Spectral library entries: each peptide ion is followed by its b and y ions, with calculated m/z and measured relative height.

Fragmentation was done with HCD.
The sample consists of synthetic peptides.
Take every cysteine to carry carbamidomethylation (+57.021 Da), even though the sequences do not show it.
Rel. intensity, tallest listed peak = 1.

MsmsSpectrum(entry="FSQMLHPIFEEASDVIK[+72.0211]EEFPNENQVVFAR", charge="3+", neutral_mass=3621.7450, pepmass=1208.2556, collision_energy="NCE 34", Mz=np.array([175.1190,246.1561,363.1663,393.2245,492.2929,494.2068,587.3042,591.3613,660.8384,680.3237,719.4199,744.3497,759.3583,816.8718,833.4628,946.4811,954.4866,962.5054,1076.5483,1087.5273,1101.5551,1173.6011,1230.5975,1320.6696,1359.6401,1430.6772,1449.7122,1578.7546,1632.7363,1731.8047,1778.8708,1844.8888]), abundance=np.array([0.137,0.100,0.051,0.196,0.173,0.023,0.062,0.086,0.025,0.024,0.040,0.190,0.024,0.044,0.141,0.021,0.074,0.087,0.116,0.023,0.058,1.000,0.075,0.291,0.062,0.047,0.136,0.124,0.125,0.064,0.059,0.063]), ion=["y1","y2","b3","y3","y4","b4","y10++","y5","y11++","b11++","y6","b6","b13++","b14++","y7","y15++","b8","y8","y9","b18++","b9","y10","b10","y11","b11","b12","y12","y13","b14","b15","y14","b16"])

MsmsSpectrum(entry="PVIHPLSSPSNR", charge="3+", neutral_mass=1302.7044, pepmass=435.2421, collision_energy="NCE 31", Mz=np.array([175.1190,197.1284,224.1394,237.1270,272.6657,280.6430,289.1619,310.2125,329.2078,372.7238,376.1939,416.2398,429.2274,447.2714,473.2467,497.7569,544.3242,554.2989,560.2787,603.8331,647.3107,657.4083,744.4403,760.3948,857.4476]), abundance=np.array([1.000,0.146,0.065,0.180,0.086,0.015,0.022,0.075,0.066,0.061,0.136,0.046,0.130,0.298,0.336,0.065,0.040,0.180,0.138,0.097,0.773,0.018,0.023,0.112,0.375]), ion=["y1","b2","b4++","y4++","b5++","y5++","y2","b3","b6++","b7++","y3","b8++","y8++","b4","y4","y9++","b5","y10++","y5","y11++","y6","b6","b7","y7","y8"])

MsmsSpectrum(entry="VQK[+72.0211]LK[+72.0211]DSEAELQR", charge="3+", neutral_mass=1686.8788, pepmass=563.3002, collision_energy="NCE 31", Mz=np.array([175.1190,208.6344,228.1343,273.1557,303.1775,308.6743,371.2289,416.2616,416.7116,428.2504,428.7424,472.2584,474.2251,536.7797,541.3344,545.3042,572.2982,574.2831,616.3413,630.8251,730.8832,741.4505,745.3839,832.4159,856.4775,943.5095,947.4429,1072.5521,1147.5590,1272.6318]), abundance=np.array([0.278,0.027,0.215,0.013,0.179,0.026,0.076,0.486,0.018,0.674,0.052,0.058,0.001,0.010,0.352,0.531,0.007,0.015,1.000,0.002,0.003,0.087,0.245,0.258,0.094,0.015,0.169,0.028,0.016,0.001]), ion=["y1","y3++","b2","y4++","y2","y5++","b5++","y3","y7++","b3","b6++","b7++","y8++","b8++","b4","y4","b9++","y9++","y5","y10++","y11++","b5","y6","y7","b6","b7","y8","b8","y9","b10"])

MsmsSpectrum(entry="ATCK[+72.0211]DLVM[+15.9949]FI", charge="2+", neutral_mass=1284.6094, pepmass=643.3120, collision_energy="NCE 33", Mz=np.array([132.1019,173.0921,279.1703,426.2057,525.2741]), abundance=np.array([0.215,0.187,1.000,0.332,0.167]), ion=["y1","b2","y2","y3","y4"])

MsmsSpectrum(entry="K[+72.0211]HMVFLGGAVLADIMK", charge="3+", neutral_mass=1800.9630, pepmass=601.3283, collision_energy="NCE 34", Mz=np.array([147.1128,278.1533,289.1544,338.1823,391.2374,443.2362,469.2228,471.7469,506.2643,507.2655,568.2912,577.3014,690.3855,715.3596,789.4539,828.4360,828.4437,885.4651,917.5125,942.4866,974.5339,1013.5237,1112.5922]), abundance=np.array([0.256,0.275,0.269,0.281,0.179,0.092,0.312,0.111,0.155,0.120,0.437,0.668,1.000,0.644,0.282,0.140,0.140,0.090,0.063,0.434,0.254,0.479,0.093]), ion=["y1","y2","y5++","b2","y3","b7++","b3","b8++","y4","b9++","b4","y5","y6","b5","y7","b15++","b6","b7","y9","b8","y10","b9","b10"])

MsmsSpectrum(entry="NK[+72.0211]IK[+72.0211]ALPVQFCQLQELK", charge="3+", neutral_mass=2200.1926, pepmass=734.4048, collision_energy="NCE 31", Mz=np.array([147.1128,195.1234,260.1969,315.1663,389.2395,428.2504,455.2738,459.7393,517.2980,533.2735,628.3665,630.3821,646.8370,758.4407,786.4161,918.4713,1065.5398,1193.5983]), abundance=np.array([1.000,0.188,0.145,0.264,0.145,0.035,0.009,0.020,0.305,0.015,0.011,0.112,0.008,0.128,0.014,0.060,0.027,0.110]), ion=["y1","y3++","y2","b2","y3","b3","b7++","y7++","y4","y8++","b4","y5","y10++","y6","b12++","y7","y8","y9"])